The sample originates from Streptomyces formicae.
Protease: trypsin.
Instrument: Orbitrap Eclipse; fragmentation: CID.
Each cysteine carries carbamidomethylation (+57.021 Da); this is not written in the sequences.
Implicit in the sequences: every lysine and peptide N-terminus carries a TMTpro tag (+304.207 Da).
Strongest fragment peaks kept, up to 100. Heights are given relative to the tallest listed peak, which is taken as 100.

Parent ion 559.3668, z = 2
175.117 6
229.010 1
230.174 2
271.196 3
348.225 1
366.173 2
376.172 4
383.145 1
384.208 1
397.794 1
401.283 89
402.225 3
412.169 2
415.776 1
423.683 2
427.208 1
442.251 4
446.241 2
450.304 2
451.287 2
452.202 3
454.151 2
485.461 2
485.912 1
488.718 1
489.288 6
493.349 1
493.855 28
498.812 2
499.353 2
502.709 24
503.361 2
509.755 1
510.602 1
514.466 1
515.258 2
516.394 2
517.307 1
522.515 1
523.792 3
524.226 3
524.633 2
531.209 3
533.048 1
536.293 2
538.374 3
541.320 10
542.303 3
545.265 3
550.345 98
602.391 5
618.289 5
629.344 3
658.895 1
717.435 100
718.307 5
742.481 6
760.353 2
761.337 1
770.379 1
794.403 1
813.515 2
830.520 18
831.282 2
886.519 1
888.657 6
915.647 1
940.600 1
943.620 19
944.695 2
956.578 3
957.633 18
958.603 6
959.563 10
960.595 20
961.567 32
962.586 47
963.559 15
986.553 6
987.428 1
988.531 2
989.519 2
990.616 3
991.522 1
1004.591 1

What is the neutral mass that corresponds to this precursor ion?
The m/z less the proton mass (1.00728), all multiplied by 2, is 1116.719 Da.

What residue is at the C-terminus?
Arginine, written R.

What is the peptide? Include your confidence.
ALLDLLR
Assignment confidence: very likely, 95%
Other candidates: nothing close

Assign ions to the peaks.
175.117 y1 | 401.283 y3 | 550.345 parent-18^2 | 717.435 b4 | 742.481 y6 | 830.520 b5 | 943.620 b6